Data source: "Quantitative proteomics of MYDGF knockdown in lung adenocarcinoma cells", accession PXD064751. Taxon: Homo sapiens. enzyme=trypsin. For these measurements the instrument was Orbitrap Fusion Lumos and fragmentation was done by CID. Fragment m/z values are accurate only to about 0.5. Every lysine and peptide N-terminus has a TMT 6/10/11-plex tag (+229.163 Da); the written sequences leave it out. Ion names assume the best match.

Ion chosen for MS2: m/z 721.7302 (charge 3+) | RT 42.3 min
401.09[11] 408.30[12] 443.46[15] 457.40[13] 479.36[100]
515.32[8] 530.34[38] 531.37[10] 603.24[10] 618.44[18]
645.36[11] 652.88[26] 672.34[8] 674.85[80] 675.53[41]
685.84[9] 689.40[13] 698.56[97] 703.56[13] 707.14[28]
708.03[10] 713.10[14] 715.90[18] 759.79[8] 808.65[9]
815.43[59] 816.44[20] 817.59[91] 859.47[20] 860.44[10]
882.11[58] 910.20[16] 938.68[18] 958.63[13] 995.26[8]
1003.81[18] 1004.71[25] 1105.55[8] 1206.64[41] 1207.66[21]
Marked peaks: y_3 = 401.09 | y_4 = 530.34 | y_5 = 645.36 | y_7 = 859.47 | y_8 = 958.63 | y_9 = 1105.55 | y_10 = 1206.64 | y_16^2+ = 910.20 | b_3 = 515.32 | b_7^2+ = 479.36 | b_9^2+ = 603.24 | b_11^2+ = 703.56 | b_12^2+ = 759.79 | b_13^2+ = 817.59 | b_14^2+ = 882.11 | b_15^2+ = 938.68 | b_16^2+ = 995.26 | b_13-H2O^2+ = 808.65 | precursor-H2O^3+ = 715.90 | y_4 13C = 531.37 | y_7 13C = 860.44 | y_10 13C = 1207.66
Rank 1: DAVRGNDTFVTLDEILR
Posterior probability: 0.99
Modifications: only the fixed ones
Calculated mass: 2162.1534 Da
Error: +7.1 ppm
Cleavages seen: 12 of 16
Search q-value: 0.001
Residues whose order the peaks leave open: A2-V3, R4-D7